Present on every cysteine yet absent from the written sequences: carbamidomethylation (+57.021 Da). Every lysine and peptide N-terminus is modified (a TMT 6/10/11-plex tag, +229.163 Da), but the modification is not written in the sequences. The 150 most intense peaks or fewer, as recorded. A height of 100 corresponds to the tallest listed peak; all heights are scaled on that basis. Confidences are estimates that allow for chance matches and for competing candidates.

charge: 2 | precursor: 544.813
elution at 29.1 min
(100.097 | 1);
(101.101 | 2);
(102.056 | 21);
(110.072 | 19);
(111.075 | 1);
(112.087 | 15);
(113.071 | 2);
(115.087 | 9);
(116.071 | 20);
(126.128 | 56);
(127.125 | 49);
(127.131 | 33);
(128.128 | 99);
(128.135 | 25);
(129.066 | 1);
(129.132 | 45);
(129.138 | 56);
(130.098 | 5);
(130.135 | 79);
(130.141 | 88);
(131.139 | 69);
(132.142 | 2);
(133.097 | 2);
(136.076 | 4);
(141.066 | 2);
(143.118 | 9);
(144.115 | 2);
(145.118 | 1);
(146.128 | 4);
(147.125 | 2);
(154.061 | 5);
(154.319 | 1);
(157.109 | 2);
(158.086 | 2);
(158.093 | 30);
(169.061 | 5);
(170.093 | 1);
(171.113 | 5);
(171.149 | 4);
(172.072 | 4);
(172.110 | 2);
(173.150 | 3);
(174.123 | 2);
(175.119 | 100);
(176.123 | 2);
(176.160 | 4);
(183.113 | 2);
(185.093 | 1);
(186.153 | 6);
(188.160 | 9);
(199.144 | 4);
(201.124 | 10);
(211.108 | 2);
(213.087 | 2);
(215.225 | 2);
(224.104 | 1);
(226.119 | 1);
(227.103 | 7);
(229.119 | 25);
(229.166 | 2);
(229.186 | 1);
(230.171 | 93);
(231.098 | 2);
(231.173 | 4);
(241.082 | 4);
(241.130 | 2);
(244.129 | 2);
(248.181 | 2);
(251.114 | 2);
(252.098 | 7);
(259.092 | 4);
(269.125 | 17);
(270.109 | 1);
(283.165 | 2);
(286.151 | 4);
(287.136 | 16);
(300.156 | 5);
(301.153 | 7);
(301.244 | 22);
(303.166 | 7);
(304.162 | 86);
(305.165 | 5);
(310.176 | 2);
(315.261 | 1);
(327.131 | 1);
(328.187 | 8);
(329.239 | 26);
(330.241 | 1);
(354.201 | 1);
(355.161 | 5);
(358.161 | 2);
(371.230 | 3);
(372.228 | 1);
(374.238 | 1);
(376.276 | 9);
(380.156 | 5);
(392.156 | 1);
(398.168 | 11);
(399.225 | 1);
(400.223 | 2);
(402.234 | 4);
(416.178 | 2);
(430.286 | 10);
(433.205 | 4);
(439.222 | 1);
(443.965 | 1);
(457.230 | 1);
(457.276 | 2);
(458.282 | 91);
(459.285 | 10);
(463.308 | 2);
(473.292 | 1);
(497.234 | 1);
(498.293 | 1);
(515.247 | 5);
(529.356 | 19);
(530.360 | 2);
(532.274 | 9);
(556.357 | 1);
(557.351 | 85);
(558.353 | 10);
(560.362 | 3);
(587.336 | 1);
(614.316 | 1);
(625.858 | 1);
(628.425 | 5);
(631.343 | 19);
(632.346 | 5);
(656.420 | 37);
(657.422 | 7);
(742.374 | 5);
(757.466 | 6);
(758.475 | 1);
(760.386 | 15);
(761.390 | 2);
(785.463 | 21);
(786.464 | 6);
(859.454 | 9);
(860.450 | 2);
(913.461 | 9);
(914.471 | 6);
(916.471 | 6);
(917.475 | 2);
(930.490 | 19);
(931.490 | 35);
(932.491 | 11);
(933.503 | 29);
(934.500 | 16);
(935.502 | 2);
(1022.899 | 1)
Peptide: VEVVEER
Certainty: 99%
Close rivals: none in contention
PTMs: only the fixed ones | Chemical formula: C44[13C]4H82N11[15N]O16 | Monoisotopic mass: 1087.6076 Da | Explained intensity: 78% | Source protein: Major vault protein (Mvp, Q9EQK5) | Stretches of unproven order: none
Labelled peaks: {"102.056": "imm. E", "112.087": "imm. R-NH3", "126.128": "tag reporter", "127.125": "tag reporter", "127.131": "tag reporter", "128.128": "tag reporter", "128.135": "tag reporter", "129.132": "tag reporter", "129.138": "tag reporter", "130.135": "tag reporter", "130.141": "tag reporter", "131.139": "tag reporter", "132.142": "tag reporter isotope", "157.109": "y1-H2O", "158.093": "y1-NH3", "171.149": "internal VV-CO", "175.119": "y1", "176.123": "y1 isotope", "199.144": "internal VV", "201.124": "internal EV-CO", "211.108": "internal EV-H2O", "229.119": "internal EV", "230.171": "whole tag", "231.098": "internal EE-CO", "231.173": "whole tag isotope", "241.082": "internal EE-H2O", "259.092": "internal EE", "286.151": "y2-H2O", "287.136": "y2-NH3", "301.244": "a1", "304.162": "y2", "305.165": "y2 isotope", "310.176": "internal EVV-H2O", "328.187": "internal EVV", "329.239": "b1", "330.241": "b1 isotope", "358.161": "internal VEE", "416.178": "y3-NH3", "430.286": "a2", "433.205": "y3", "457.230": "internal EVVE", "458.282": "b2", "459.285": "b2 isotope", "515.247": "y4-NH3", "529.356": "a3", "530.360": "a3 isotope", "532.274": "y4", "557.351": "b3", "558.353": "b3 isotope", "614.316": "y5-NH3", "628.425": "a4", "631.343": "y5", "632.346": "y5 isotope", "656.420": "b4", "657.422": "b4 isotope", "742.374": "y6-H2O", "757.466": "a5", "758.475": "a5 isotope", "760.386": "y6", "761.390": "y6 isotope", "785.463": "b5", "786.464": "b5 isotope"}

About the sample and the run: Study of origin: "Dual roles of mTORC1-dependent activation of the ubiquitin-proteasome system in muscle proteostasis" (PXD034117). Taxon: Mus musculus. Digest: trypsin. The measurements were made on Q Exactive HF.